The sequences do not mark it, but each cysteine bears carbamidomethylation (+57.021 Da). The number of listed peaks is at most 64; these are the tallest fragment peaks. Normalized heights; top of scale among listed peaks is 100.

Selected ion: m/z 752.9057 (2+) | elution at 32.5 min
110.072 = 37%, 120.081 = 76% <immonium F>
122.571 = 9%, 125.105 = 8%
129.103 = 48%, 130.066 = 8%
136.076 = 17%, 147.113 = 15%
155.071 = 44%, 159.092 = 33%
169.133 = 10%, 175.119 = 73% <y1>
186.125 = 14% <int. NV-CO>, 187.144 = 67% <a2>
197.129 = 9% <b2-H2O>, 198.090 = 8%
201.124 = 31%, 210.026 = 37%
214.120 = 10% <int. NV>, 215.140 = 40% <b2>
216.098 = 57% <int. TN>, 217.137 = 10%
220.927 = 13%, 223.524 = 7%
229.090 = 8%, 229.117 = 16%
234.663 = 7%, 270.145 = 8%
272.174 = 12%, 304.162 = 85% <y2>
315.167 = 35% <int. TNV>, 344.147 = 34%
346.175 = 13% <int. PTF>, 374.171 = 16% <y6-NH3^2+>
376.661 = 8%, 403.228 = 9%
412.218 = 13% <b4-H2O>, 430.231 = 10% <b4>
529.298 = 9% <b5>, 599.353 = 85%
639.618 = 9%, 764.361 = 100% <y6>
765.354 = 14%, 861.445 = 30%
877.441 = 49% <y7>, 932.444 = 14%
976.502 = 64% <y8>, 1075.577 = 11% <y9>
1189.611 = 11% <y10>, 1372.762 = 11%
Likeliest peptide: TLTNVVIPTFDER
P(correct): 0.99
Mods: none; Formula: C67H109N17O22; Intensity explained: 56%; Backbone bonds with an ion: 8 of 12; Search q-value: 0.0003; Precursor neutral mass: 1503.797 Da; Order taken from the database: T1-L2, P8-D11

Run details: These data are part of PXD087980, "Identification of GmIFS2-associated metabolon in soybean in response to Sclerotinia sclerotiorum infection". Sample organism: Glycine max. Proteins were subjected to digestion with trypsin. Run on Q Exactive.